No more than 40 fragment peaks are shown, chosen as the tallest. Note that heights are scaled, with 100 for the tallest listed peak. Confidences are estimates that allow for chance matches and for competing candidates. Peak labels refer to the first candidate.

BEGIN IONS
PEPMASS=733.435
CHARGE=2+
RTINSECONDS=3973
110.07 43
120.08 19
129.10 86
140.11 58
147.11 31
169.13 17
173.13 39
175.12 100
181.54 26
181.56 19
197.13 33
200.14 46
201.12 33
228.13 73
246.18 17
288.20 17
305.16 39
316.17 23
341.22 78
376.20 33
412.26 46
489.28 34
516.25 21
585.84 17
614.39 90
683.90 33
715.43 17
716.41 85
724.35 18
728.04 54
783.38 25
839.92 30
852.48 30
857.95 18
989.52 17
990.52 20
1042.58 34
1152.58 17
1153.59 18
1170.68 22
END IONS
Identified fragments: {"147.11": "y1", "246.18": "y2", "614.39": "y5", "1042.58": "y9", "1170.68": "y10", "585.84": "y10++", "683.90": "y12++", "197.13": "b2", "852.48": "b8", "129.10": "y1-H2O", "169.13": "a2"}
Peptide candidates:
* VPVKDVVDPSK(+56.03)VK (confidence 0.85)
Chemical formula: C67H116N16O20; Theoretical neutral mass: 1464.8552 Da; Share of listed intensity explained: 28%; Bonds covered: 7 of 12; From protein: Filamin-B (FLNB, O75369); Protein positions: 1413-1425; Neutral mass: 1464.855 Da

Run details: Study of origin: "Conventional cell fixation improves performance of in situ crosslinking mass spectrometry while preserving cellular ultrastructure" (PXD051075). Organisms in this study: Escherichia coli and Homo sapiens. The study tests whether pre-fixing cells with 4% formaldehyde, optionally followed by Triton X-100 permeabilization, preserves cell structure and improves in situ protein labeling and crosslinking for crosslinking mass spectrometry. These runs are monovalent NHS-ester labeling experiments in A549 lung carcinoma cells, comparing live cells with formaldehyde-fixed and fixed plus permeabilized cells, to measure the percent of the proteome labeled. Sample conditions: strain: A549; material: cells; treatment: 4% formaldehyde fixation; dose: 1 mM labeling reagent; time: 30 min labeling; medium: Ham's F-12K with 10% FBS. Enzymatic digestion was performed using trypsin. Fragment spectra were generated by HCD and measured on Orbitrap Eclipse.